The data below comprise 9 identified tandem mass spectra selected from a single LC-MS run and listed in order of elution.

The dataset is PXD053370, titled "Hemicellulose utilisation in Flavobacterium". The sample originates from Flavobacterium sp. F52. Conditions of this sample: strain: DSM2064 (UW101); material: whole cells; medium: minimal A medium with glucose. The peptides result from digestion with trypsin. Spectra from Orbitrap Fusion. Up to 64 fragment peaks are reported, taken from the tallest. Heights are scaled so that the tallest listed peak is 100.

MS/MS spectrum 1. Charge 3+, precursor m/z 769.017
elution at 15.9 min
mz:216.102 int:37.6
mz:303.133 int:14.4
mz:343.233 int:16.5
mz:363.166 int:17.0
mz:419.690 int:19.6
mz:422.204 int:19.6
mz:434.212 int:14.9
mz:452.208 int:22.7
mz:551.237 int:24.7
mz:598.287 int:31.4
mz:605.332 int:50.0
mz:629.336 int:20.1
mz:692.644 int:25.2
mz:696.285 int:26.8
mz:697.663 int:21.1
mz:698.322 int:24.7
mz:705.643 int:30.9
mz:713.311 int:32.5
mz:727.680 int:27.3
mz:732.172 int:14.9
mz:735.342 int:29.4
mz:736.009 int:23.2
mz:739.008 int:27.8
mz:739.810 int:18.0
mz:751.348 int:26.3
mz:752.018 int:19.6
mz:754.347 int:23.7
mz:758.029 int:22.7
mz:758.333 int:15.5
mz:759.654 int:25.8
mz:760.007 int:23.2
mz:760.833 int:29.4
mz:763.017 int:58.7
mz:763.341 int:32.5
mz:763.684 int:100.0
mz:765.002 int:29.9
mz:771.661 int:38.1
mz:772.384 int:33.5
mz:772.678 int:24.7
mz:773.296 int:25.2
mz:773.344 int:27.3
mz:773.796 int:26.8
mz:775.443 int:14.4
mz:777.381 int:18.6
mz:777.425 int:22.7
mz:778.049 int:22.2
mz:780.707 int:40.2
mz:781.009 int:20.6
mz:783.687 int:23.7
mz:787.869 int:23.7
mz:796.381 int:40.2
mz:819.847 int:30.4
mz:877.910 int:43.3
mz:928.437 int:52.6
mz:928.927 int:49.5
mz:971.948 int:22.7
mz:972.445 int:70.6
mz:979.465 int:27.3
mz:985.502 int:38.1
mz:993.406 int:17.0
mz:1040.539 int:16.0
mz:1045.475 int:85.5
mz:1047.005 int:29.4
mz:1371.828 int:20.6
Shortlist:
1. TNFSTSDNINYRDGDKQSSR | good, 90%
Fragment assignments:
- 363.166: b3
- 434.212: int NYR
- 551.237: b5
- 605.332: y5
- 698.322: b12-H2O++
- 763.017: prec-H2O+++
- 763.341: prec-NH3+++
- 777.381: y7
- 877.910: y15++
- 928.437: y16++
- 971.948: y17++
- 1045.475: y18++

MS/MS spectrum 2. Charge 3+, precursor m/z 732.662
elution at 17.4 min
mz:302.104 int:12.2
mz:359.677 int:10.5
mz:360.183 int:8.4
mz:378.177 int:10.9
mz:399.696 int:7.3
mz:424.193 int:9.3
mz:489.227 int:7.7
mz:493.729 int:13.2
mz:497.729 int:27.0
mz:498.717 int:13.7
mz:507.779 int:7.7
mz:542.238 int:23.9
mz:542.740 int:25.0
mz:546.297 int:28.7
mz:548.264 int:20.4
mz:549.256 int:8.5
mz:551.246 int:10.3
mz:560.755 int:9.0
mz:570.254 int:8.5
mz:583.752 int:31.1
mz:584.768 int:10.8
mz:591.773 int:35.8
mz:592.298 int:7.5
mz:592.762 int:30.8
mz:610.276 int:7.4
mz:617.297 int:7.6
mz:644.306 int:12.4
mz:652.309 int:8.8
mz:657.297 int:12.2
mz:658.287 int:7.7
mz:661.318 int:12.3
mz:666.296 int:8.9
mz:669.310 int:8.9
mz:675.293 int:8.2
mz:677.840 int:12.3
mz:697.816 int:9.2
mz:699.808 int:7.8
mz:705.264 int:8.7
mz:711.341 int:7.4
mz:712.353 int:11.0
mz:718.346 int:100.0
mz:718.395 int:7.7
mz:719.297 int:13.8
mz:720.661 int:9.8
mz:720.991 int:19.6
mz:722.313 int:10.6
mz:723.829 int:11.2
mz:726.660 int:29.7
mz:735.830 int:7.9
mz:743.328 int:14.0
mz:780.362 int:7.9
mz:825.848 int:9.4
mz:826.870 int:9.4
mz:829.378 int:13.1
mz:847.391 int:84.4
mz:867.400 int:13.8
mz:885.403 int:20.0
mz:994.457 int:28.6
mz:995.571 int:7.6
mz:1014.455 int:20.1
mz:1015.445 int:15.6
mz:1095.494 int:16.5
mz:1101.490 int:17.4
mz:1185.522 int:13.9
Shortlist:
1. IDRYYSSESTFEGDNERK | firm, 99%
Fragment assignments:
- 359.677: y6++
- 399.696: b6++
- 424.193: y7++
- 489.227: y8-NH3++
- 497.729: y8++
- 498.717: b8-H2O++
- 542.238: b9-H2O++
- 542.740: b9-NH3++
- 546.297: y4
- 548.264: y9++
- 551.246: b9++
- 591.773: y10++
- 592.762: b10-H2O++
- 644.306: y5-NH3
- 661.318: y5
- 666.296: b11-H2O++
- 675.293: b11++
- 699.808: y12++
- 711.341: b5
- 718.346: y6
- 726.660: prec-H2O+++
- 743.328: y13++
- 780.362: b6-H2O
- 825.848: b14++
- 829.378: y7-H2O
- 847.391: y7
- 867.400: b7-H2O
- 885.403: b7
- 994.457: y8
- 1014.455: b8
- 1095.494: y9
- 1101.490: b9
- 1185.522: b10-NH3

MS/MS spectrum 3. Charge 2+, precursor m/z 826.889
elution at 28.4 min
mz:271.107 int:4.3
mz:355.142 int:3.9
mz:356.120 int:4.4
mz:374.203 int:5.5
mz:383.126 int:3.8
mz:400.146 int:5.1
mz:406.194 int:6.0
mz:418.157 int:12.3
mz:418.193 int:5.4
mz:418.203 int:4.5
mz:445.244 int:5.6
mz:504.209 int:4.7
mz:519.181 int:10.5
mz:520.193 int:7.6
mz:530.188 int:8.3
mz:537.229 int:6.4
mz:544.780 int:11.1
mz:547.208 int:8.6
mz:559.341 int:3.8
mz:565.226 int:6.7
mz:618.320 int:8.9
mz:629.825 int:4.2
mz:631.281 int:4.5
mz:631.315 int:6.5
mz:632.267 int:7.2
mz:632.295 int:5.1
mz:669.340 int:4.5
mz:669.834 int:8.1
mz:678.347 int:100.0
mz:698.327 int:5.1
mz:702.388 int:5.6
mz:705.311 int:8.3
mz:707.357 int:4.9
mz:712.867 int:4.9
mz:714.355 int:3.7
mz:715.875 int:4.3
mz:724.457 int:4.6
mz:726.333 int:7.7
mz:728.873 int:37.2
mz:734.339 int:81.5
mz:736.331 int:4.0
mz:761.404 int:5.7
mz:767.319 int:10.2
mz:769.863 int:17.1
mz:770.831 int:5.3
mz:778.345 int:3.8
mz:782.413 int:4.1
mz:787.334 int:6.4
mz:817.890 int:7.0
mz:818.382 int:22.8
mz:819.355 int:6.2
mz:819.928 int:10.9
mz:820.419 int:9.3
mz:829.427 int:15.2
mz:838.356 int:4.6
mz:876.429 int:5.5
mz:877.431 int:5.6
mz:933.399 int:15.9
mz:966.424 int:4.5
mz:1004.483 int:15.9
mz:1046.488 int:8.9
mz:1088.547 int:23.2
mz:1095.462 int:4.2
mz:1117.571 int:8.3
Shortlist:
1. GGNSGYIQDSDLDAIK | good, 90%
Fragment assignments:
- 355.142: b5-H2O
- 356.120: b5-NH3
- 519.181: b6-NH3
- 559.341: y5
- 631.281: b7-H2O
- 632.267: b7-NH3
- 669.340: y12++
- 761.404: y7
- 769.863: y14++
- 817.890: prec-H2O++
- 818.382: prec-NH3++
- 876.429: y8
- 877.431: y8 iso1
- 1004.483: y9
- 1117.571: y10

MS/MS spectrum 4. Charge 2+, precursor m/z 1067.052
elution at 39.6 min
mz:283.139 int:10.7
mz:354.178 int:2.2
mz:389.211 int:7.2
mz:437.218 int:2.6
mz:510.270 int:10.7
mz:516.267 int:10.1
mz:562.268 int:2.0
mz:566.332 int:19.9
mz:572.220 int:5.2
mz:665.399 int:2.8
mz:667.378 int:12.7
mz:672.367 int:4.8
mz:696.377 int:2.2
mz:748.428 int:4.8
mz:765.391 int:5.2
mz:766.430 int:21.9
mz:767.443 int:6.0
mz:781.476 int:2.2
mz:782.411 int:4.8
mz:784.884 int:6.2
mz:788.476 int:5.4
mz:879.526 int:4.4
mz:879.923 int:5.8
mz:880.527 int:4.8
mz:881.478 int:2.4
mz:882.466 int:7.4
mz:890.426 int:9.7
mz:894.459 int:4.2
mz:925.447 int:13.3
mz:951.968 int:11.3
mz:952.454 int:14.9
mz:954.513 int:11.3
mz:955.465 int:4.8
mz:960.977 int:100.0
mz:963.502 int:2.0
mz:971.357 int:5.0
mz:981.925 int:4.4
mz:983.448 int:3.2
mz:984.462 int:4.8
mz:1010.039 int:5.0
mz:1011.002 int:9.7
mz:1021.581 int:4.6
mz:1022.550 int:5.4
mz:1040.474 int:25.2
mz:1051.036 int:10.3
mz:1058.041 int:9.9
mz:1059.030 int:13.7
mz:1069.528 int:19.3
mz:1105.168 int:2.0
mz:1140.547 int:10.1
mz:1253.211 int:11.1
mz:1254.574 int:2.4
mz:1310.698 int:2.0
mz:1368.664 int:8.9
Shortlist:
1. IVPNAATVLDVGC[+57.0215]GAGNYTLK | good, 90%
Fragment assignments:
- 283.139: int PNA
- 354.178: int PNAA
- 566.332: b6
- 667.378: b7
- 748.428: b8-H2O
- 879.526: b9
- 880.527: b9 iso1
- 951.968: y19-H2O++
- 952.454: y19-NH3++
- 960.977: y19++
- 983.448: y9
- 1040.474: y10
- 1058.041: prec-H2O++
- 1254.574: y12
- 1310.698: b13

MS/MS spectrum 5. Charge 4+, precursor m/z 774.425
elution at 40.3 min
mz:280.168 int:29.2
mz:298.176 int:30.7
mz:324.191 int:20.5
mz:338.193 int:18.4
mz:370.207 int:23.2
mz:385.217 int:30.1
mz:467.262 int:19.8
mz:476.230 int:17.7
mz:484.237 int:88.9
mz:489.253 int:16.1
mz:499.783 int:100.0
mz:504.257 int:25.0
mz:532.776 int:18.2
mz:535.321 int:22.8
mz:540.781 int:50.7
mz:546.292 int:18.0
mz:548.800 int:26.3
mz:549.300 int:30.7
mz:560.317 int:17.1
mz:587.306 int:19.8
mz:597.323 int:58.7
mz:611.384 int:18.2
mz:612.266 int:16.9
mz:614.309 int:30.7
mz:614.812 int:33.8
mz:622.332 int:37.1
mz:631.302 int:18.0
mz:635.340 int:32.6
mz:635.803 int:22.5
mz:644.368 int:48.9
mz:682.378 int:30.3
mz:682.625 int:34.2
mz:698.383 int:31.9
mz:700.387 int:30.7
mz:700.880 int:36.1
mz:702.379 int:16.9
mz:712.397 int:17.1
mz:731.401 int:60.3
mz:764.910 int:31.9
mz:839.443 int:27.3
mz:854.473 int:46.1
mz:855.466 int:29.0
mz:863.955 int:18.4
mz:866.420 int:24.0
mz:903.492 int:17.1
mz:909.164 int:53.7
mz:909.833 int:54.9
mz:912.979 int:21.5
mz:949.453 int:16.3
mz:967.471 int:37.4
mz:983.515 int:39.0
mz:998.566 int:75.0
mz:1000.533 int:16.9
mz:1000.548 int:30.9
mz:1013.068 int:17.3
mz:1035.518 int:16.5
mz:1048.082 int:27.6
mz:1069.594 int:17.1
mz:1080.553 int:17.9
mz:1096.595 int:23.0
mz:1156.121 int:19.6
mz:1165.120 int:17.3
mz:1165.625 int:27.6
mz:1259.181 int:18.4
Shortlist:
1. GVVNPISVSFAGVDANKIVASAPGLSSAGKPGK | good, 90%
Fragment assignments:
- 298.176: int PIS
- 370.207: b4
- 467.262: b5
- 499.783: y11++
- 644.368: y7
- 731.401: y8
- 909.164: y29+++
- 983.515: b32+++
- 998.566: y11
- 1000.548: b10
- 1048.082: y23++
- 1069.594: y12
- 1156.121: y25-H2O++
- 1165.120: y25++
- 1165.625: y25++ iso1

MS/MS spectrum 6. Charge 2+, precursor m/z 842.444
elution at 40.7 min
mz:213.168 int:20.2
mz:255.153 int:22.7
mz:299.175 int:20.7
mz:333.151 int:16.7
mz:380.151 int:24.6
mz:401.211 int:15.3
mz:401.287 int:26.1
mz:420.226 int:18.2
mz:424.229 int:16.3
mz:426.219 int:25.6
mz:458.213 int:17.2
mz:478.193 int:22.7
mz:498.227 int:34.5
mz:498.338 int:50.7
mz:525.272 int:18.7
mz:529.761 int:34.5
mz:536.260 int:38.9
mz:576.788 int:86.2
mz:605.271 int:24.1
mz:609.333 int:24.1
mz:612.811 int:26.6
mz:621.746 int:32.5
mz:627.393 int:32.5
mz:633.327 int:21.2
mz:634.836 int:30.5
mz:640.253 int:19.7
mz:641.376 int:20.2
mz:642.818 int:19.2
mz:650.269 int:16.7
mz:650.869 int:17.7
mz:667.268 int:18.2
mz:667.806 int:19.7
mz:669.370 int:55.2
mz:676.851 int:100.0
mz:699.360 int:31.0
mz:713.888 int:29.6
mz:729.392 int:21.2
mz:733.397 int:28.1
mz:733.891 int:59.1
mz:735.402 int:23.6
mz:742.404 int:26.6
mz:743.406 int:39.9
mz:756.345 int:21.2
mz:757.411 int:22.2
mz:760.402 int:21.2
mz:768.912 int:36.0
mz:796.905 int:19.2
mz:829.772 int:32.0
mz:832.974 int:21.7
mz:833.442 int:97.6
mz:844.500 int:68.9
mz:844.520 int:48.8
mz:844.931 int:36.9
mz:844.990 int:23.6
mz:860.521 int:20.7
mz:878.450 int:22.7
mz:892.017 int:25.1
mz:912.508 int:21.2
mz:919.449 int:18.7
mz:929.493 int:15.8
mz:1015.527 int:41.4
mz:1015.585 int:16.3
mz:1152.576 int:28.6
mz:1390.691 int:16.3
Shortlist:
1. FALSLHSWDEPLIR | firm, 99%
Fragment assignments:
- 401.211: b4-H2O
- 401.287: y3
- 498.338: y4
- 576.788: y9++
- 627.393: y5
- 633.327: y10++
- 641.376: a6
- 669.370: b6
- 676.851: y11++
- 733.397: y12++
- 742.404: y6
- 760.402: y13-NH3++
- 768.912: y13++
- 833.442: prec-H2O++
- 1015.527: y8
- 1152.576: y9

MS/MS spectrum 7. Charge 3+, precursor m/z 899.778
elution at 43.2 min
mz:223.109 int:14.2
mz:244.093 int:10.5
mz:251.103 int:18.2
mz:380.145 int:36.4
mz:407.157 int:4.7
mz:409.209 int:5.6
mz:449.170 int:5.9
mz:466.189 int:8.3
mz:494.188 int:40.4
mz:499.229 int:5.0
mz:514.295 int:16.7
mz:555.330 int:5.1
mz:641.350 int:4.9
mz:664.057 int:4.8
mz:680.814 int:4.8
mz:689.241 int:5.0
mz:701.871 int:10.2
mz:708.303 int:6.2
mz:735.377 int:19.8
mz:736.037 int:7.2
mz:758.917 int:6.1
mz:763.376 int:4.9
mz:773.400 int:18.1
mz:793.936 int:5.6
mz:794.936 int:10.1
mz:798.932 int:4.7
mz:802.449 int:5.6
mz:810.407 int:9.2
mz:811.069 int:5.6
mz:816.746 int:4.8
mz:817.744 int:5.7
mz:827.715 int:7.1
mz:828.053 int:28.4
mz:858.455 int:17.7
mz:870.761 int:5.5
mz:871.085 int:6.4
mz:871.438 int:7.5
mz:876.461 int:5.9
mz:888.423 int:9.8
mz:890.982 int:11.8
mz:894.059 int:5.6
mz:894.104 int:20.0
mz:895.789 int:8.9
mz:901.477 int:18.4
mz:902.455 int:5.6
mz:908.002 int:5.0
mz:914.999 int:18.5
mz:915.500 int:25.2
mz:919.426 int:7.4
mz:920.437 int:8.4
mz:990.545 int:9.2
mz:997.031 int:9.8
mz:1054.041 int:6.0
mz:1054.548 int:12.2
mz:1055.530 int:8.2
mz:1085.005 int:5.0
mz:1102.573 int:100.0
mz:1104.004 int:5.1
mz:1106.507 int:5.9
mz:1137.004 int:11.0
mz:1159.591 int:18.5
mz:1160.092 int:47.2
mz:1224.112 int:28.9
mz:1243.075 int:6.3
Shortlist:
1. SYENPDYIEALHLYSFQLLPER | good, 90%
Fragment assignments:
- 223.109: a2
- 244.093: int EN
- 251.103: b2
- 380.145: b3
- 407.157: int YEN
- 466.189: a4
- 494.188: b4
- 514.295: y4
- 689.241: b6-NH3
- 701.871: y11++
- 708.303: b12-NH3++
- 773.400: y19+++
- 793.936: y13++
- 858.455: y14++
- 870.761: y21+++
- 894.104: prec-NH3+++
- 914.999: y15++
- 915.500: y15++ iso1
- 1054.041: y17++
- 1054.548: y17++ iso1
- 1102.573: y18++
- 1159.591: y19++
- 1160.092: y19++ iso1
- 1224.112: y20++

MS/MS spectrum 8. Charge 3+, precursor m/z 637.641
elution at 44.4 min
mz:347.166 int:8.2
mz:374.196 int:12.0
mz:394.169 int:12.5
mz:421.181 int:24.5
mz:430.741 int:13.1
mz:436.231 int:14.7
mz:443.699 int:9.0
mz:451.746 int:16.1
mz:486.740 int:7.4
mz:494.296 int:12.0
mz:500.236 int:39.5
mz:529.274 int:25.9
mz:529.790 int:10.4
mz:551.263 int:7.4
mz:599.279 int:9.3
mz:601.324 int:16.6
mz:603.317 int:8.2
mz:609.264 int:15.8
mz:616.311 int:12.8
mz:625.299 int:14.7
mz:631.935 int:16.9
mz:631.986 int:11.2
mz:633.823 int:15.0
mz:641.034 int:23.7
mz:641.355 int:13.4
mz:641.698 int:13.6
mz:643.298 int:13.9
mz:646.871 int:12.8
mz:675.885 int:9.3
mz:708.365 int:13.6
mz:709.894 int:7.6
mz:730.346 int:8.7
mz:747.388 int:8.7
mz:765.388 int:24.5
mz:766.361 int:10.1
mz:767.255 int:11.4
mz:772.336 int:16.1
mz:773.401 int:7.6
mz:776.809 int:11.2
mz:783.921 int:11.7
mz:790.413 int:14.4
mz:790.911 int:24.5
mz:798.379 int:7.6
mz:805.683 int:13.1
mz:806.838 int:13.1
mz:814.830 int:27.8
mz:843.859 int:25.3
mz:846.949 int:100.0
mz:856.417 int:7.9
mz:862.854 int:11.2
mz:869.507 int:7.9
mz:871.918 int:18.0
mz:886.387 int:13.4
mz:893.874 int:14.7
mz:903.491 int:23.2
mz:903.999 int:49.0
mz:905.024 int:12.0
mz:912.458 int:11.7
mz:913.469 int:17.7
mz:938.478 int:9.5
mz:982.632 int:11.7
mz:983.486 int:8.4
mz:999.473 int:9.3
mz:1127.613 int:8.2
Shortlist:
1. NDKDAVENIFSEIFNR | good, 90%
Fragment assignments:
- 374.196: y6-H2O++
- 436.231: y3
- 443.699: b8++
- 500.236: b9++
- 625.299: b6-H2O
- 643.298: b6
- 747.388: y6-H2O
- 765.388: y6
- 772.336: b7
- 886.387: b8
- 912.458: y7
- 999.473: b9

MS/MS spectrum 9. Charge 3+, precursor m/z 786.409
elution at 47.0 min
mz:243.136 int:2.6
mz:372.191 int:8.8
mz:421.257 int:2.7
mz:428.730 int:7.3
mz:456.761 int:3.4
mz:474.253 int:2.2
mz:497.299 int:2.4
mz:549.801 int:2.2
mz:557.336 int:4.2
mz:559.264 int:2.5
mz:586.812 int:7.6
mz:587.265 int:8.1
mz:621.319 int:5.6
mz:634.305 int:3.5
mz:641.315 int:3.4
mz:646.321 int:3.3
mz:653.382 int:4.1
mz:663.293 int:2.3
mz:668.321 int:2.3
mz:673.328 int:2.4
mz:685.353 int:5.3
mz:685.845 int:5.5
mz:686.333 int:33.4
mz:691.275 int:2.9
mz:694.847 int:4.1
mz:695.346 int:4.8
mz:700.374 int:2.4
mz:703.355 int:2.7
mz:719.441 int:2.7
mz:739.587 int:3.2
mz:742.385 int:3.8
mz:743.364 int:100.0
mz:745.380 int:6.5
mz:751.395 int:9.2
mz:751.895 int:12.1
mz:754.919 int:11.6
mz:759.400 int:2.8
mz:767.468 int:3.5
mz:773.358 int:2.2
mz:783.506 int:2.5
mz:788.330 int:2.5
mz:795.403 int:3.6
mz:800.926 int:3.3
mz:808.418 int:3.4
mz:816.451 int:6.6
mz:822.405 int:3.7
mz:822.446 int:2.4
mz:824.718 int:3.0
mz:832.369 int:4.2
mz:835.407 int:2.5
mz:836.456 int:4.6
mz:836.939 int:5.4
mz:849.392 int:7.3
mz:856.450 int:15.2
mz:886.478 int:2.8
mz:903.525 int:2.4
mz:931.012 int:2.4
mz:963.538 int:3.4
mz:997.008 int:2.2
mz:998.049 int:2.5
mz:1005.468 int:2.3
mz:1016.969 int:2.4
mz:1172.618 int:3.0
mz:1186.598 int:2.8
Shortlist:
1. NTEELVYPLLSEIIPDLDQR | good, 90%
Fragment assignments:
- 243.136: int EL
- 372.191: y6++
- 428.730: y7++
- 549.801: y9++
- 587.265: b5
- 646.321: y5
- 653.382: int PLLSEI
- 668.321: b6-H2O
- 686.333: b6
- 743.364: y6
- 754.919: y13++
- 832.369: b7-NH3
- 836.456: y14++
- 849.392: b7
- 856.450: y7
- 998.049: y17-H2O++
- 1172.618: b10